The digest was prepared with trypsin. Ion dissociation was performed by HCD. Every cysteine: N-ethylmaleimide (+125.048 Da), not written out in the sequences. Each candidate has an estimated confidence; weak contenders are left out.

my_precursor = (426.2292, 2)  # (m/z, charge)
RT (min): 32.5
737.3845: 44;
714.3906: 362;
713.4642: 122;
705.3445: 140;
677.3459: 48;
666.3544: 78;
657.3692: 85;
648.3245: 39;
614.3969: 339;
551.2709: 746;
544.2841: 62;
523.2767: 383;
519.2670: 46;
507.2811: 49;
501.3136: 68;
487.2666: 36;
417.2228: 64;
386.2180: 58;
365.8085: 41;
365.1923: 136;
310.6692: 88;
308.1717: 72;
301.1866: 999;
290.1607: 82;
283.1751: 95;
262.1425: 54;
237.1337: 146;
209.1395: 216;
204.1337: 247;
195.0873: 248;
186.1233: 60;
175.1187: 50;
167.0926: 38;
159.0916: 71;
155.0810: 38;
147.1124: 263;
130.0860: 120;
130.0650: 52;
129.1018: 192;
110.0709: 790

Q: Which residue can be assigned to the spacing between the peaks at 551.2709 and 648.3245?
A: That is a gap of 97.0536, so it matches proline (P) (residue mass 97.0528).

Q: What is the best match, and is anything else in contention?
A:
- HGLGWPGK, 99%

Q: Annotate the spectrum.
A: imm H = 110.0709; y1-H2O = 129.1018; y1-NH3 = 130.0860; y1 = 147.1124; internal PG = 155.0810; imm W = 159.0916; a2 = 167.0926; y2-H2O = 186.1233; b2 = 195.0873; y2 = 204.1337; y3-H2O = 283.1751; b3-H2O = 290.1607; y3 = 301.1866; b3 = 308.1717; b4 = 365.1923; prec-H2O²⁺ = 417.2228; y4 = 487.2666; a5 = 523.2767; y5 = 544.2841; b5 = 551.2709; b6 = 648.3245; y6 = 657.3692; a7 = 677.3459; b7 = 705.3445; y7 = 714.3906

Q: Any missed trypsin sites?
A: No, none.

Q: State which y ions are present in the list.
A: y1, y2, y3, y4, y5, y6 and y7.